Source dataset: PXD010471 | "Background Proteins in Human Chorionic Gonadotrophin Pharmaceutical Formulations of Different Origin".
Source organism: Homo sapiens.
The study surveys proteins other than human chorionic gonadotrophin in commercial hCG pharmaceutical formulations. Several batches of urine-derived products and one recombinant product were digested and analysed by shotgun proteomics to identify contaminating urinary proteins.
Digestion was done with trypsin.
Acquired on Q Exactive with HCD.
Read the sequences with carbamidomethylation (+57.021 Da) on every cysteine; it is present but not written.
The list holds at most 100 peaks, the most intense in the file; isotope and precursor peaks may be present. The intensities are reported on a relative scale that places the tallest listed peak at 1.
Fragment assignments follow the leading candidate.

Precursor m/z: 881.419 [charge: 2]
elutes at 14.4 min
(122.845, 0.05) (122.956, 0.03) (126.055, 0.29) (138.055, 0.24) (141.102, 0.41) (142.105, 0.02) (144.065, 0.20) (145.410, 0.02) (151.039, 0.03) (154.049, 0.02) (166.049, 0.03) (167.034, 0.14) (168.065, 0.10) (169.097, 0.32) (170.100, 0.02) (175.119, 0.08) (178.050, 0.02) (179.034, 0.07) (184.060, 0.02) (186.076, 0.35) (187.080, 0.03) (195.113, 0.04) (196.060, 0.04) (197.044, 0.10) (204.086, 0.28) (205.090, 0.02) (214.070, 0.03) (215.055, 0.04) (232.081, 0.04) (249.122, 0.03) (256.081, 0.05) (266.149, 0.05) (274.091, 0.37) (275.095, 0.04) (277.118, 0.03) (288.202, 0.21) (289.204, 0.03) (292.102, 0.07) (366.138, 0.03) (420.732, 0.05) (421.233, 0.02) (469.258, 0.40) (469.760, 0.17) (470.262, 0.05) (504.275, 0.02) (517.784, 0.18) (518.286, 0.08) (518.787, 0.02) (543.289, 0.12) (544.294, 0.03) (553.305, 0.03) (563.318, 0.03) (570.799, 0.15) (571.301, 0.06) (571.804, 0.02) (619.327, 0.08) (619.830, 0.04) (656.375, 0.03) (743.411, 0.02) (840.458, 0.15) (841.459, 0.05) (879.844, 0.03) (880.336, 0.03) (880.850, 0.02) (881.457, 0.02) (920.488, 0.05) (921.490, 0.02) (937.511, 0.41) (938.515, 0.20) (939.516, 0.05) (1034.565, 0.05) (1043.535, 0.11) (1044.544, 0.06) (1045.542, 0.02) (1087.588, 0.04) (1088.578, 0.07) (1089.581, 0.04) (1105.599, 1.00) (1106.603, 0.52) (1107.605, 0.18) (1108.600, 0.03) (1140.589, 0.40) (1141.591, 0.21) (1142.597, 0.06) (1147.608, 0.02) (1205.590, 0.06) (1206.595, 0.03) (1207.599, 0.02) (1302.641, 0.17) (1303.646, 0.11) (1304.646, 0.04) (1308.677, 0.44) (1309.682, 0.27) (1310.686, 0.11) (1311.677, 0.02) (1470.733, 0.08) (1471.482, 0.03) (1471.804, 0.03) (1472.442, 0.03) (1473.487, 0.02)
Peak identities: 138.055 -> ox HexNAc fragment | 141.102 -> a2 | 142.105 -> a2 13C | 144.065 -> ox HexNAc fragment | 168.065 -> ox HexNAc-2H2O | 169.097 -> b2 | 170.100 -> b2 13C | 175.119 -> y1 | 186.076 -> ox HexNAc-H2O | 187.080 -> ox HexNAc-H2O 13C | 195.113 -> internal PP | 204.086 -> ox HexNAc | 205.090 -> ox HexNAc 13C | 266.149 -> b3 | 274.091 -> ox NeuAc-H2O | 275.095 -> ox NeuAc-H2O 13C | 292.102 -> ox NeuAc | 366.138 -> ox HexHexNAc | 420.732 -> y8^2 | 421.233 -> y8^2 13C | 469.258 -> y9^2 | 469.760 -> y9^2 13C | 470.262 -> y9^2 13C2 | 517.784 -> y10^2 | 518.286 -> y10^2 13C | 518.787 -> y10^2 13C2 | 543.289 -> y5 | 544.294 -> y5 13C | 553.305 -> Y0^2 | 563.318 -> b6 | 656.375 -> y6 | 743.411 -> y7 | 840.458 -> y8 | 841.459 -> y8 13C | 920.488 -> y9-17 | 921.490 -> y9-17 13C | 937.511 -> y9 | 938.515 -> y9 13C | 939.516 -> y9 13C2 | 1034.565 -> y10 | 1105.599 -> Y0 | 1106.603 -> Y0 13C | 1107.605 -> Y0 13C2 | 1108.600 -> Y0 13C3 | 1308.677 -> Y1 | 1309.682 -> Y1 13C | 1310.686 -> Y1 13C2
Interpretation: APPPSLPSPSR + O-linked sugar of composition HexNAc1Hex1NeuAc1 (+656.228 Da) (site open), 90%